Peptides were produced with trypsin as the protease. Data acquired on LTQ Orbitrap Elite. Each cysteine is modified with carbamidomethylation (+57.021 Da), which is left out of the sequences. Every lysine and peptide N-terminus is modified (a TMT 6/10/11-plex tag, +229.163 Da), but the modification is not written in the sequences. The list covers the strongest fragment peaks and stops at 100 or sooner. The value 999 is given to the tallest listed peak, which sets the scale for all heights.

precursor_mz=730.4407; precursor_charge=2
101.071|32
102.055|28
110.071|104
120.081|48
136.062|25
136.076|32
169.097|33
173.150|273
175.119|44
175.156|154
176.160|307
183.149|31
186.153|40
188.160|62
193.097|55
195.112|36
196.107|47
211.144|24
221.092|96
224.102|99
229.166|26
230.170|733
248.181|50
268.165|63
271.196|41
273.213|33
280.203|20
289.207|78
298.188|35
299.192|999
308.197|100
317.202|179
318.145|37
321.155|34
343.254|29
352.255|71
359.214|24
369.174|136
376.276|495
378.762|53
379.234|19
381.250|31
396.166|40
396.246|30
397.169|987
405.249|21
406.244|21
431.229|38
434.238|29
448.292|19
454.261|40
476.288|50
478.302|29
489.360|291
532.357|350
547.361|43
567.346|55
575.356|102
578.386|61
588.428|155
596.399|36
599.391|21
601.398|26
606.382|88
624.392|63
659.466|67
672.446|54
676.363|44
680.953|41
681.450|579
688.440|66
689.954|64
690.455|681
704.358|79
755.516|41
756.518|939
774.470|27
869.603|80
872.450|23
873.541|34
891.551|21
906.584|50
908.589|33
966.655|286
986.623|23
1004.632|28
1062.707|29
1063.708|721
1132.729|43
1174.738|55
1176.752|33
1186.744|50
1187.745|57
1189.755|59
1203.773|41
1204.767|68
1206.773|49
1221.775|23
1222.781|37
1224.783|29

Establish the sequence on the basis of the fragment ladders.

The precursor at m/z 730.4407, charge 2+, has a neutral mass of 1458.867 Da.

Series: y; read from: C-terminus; start: water plus a proton (19.018):
y1 376.276: +357.258 = K(+229.16)
y2 489.360: +113.084 = L/I
y3 588.428: +99.068 = V
y4 659.466: +71.038 = A
y5 756.518: +97.052 = P
y6 869.603: +113.085 = L/I
y7 966.655: +97.052 = P
y8 1063.708: +97.053 = P
Last y ion to whole peptide (MH+): 396.17 = S(+79.97) with the terminal +229.16

b series | from N-terminus | start H+ (1.007):
b1 397.169: +396.162 = S(+79.97) with the terminal +229.16
b? 704.358: +307.189 = an unassigned stretch
b? 872.450: +168.092 = a gap that could be A + P
Step from the final b ion to the whole peptide (MH+ - H2O): 569.41 = an unassigned stretch

Assigned peptide S[Phospho]PPLPAVIK, theoretical mass 1458.862 Da. These steps cannot tell L from I.

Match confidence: high
Matched peaks: 169.097 is internal-PA | 183.149 is internal-PL-CO | 195.112 is internal-PP | 211.144 is internal-PL | 230.170 is whole tag | 268.165 is internal-PAV | 308.197 is internal-PPL | 369.174 is a1 | 376.276 is y1 | 378.762 is y5++ | 379.234 is internal-PLPA | 381.250 is internal-LPAV | 396.246 is b2-H3PO4 | 397.169 is b1 | 405.249 is internal-PPLP | 476.288 is internal-PPLPA | 478.302 is internal-PLPAV | 489.360 is y2 | 532.357 is y8++ | 575.356 is internal-PPLPAV | 588.428 is y3 | 606.382 is b4-H3PO4 | 659.466 is y4 | 676.363 is a4 | 681.450 is prec-H3PO4++ | 704.358 is b4 | 756.518 is y5 | 774.470 is b6-H3PO4 | 869.603 is y6 | 872.450 is b6 | 873.541 is b7-H3PO4 | 966.655 is y7 | 986.623 is b8-H3PO4 | 1063.708 is y8